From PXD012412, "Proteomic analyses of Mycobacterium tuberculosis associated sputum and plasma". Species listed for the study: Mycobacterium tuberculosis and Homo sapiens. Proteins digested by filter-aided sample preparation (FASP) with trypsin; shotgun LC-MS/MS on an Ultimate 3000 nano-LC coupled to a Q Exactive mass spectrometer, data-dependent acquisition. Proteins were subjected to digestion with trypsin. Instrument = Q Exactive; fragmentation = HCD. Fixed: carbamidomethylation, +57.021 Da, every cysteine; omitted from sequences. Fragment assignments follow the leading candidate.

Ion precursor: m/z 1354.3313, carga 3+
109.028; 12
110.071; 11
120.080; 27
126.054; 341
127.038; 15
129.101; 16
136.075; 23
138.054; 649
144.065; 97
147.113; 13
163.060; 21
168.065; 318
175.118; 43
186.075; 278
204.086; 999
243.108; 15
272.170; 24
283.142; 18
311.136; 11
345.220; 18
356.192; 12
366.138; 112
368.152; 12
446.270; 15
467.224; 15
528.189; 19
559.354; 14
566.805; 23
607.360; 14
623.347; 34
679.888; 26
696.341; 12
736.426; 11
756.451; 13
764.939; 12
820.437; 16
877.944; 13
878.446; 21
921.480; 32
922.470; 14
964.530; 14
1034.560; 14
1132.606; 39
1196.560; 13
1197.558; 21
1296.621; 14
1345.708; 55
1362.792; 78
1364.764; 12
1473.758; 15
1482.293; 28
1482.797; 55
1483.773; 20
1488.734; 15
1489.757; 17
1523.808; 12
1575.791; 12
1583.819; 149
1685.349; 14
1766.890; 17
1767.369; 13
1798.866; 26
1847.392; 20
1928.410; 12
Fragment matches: [(110.07, "imm H"), (138.05, "oxonium HexNAc fragment"), (144.07, "oxonium HexNAc fragment"), (168.07, "oxonium HexNAc-2H2O"), (175.12, "y1"), (186.08, "oxonium HexNAc-H2O"), (204.09, "oxonium HexNAc"), (345.22, "y3"), (366.14, "oxonium HexHexNAc"), (446.27, "y4"), (528.19, "oxonium Hex2HexNAc"), (559.35, "y5"), (566.81, "b10^2"), (607.36, "b5"), (623.35, "b11^2"), (679.89, "b12^2"), (736.43, "b13^2"), (764.94, "b14^2"), (820.44, "y7"), (921.48, "y8"), (1034.56, "y9"), (1132.61, "b10"), (1482.29, "Y0^2"), (1482.80, "Y0^2+i"), (1583.82, "Y1^2")]
Assignment: LSLHRPALEDLLLGSEAN(HexNAc3Hex3)LTCTLTGLR as its M+2 isotope (very likely, 90%)
Formula: C170H288N40O71S; Calculated monoisotopic mass: 4057.9876 Da; Bonds covered: 13 of 26; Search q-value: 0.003; Observed mass: 4059.972 Da (M+2 peak); Order taken from the database: L1-R5, P6-D10, S15-N18, C21-T22, G25-L26